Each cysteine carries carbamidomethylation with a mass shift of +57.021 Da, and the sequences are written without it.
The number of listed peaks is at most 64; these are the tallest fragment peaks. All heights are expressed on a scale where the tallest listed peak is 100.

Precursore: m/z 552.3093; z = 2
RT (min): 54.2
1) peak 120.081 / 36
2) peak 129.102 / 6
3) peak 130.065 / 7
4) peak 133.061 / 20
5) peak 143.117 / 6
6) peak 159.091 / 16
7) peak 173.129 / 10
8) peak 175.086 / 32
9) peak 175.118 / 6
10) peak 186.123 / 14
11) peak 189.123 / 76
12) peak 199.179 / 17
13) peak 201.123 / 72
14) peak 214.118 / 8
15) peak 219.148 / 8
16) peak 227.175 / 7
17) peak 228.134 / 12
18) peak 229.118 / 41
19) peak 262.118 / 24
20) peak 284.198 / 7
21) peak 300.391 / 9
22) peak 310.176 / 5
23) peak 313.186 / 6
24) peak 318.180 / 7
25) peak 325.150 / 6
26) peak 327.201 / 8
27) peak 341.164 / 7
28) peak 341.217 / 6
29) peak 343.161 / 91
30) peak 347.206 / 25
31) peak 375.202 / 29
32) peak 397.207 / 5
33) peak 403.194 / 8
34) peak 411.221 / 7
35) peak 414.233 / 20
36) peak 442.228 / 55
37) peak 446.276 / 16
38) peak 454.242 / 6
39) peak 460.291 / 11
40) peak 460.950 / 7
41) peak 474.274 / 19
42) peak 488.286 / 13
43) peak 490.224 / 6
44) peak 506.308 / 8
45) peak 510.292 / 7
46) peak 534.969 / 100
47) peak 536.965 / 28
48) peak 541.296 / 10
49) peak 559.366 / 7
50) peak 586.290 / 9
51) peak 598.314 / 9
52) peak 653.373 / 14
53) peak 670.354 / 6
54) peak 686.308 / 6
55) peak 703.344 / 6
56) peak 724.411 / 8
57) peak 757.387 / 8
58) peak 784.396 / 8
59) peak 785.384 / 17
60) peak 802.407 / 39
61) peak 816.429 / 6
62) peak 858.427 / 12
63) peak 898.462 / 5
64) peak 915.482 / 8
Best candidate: DLNVVGFGLIG (secure, 99%)
PTMs: none; Molecular formula: C51H82N12O15; Theoretical neutral mass: 1102.6023 Da; Explained intensity: 57%; Cleavages seen: 7 of 10; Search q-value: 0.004; Precursor neutral mass: 1102.604 Da; Cleavage: one end was not made by the enzyme
Ion assignments:
189.12 y2 +IG
229.12 b2 +DL
343.16 b3 +N
442.23 b4 +V
541.30 b5 +V
598.31 b6 +G
802.41 b8 +FG
915.48 b9 +L
284.20 y3-H2O
341.22 y4-H2O
325.15 b3-H2O
784.40 b8-H2O
785.38 b8-NH3
898.46 b9-NH3
201.12 a2
414.23 a4
186.12 int(NV-CO)
199.18 int(LI-CO)
214.12 int(NV)
227.18 int(LI)
228.13 int(LN)
262.12 int(GFG)
313.19 int(NVV)
318.18 int(FGL)
327.20 int(LNV)
375.20 int(GFGL)
120.08 imm F

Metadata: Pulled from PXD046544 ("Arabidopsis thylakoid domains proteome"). The specimen is from Arabidopsis thaliana. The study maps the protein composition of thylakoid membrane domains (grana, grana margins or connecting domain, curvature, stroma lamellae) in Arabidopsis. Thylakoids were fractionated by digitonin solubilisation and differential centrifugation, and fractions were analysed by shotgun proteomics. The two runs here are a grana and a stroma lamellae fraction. Proteins were cut into peptides with trypsin. Fragmentation by HCD; spectra measured on Q Exactive.